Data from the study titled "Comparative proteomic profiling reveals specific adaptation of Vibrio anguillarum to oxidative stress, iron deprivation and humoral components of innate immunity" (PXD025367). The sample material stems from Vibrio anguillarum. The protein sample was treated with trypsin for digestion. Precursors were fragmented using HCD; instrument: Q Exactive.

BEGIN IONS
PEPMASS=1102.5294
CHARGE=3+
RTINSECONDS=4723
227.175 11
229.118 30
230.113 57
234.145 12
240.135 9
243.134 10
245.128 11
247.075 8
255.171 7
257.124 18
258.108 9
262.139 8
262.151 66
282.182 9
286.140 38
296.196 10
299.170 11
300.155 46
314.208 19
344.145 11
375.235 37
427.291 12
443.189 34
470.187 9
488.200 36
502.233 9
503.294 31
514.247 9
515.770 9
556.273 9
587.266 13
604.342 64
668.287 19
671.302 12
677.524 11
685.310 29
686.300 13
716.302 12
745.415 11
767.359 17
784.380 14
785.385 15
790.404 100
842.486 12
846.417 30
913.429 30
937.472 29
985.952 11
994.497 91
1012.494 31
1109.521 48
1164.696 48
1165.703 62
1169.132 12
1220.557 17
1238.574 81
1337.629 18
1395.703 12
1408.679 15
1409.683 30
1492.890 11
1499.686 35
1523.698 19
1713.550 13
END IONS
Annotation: [(229.118, "int. EV"), (230.113, "int. TQ"), (243.134, "int. EL"), (245.128, "y2-NH3"), (257.124, "b3"), (258.108, "int. AGE"), (262.151, "y2"), (286.140, "int. EVG"), (300.155, "int. GEL"), (344.145, "int. EVD"), (375.235, "y3"), (443.189, "b5"), (503.294, "y4"), (556.273, "b6"), (604.342, "y5"), (668.287, "b7-NH3"), (685.310, "b7"), (767.359, "b8-NH3"), (784.380, "b8"), (790.404, "y7"), (913.429, "b9"), (937.472, "y8"), (994.497, "y9"), (1012.494, "b10"), (1109.521, "y10"), (1220.557, "y11-H2O"), (1238.574, "y11"), (1337.629, "y12"), (1408.679, "y13"), (1499.686, "b15"), (1523.698, "y14")]
Candidate: NAAGELEVEVGSEVDVALDAVEDGFGETQLSR
Probability: 99%
Formula: C139H221N37O56; Mass error: +2.4 ppm; Matched intensity: 67%; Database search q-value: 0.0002; Protein: 30S ribosomal protein S1 (rpsA, A0A191W300); Protein's organism: Vibrio anguillarum; Observed mass: 3304.566 Da; Stretches of unproven order: N1-A3, G4-E5, G11-D15, V16-L18, G26-E27, S31-R32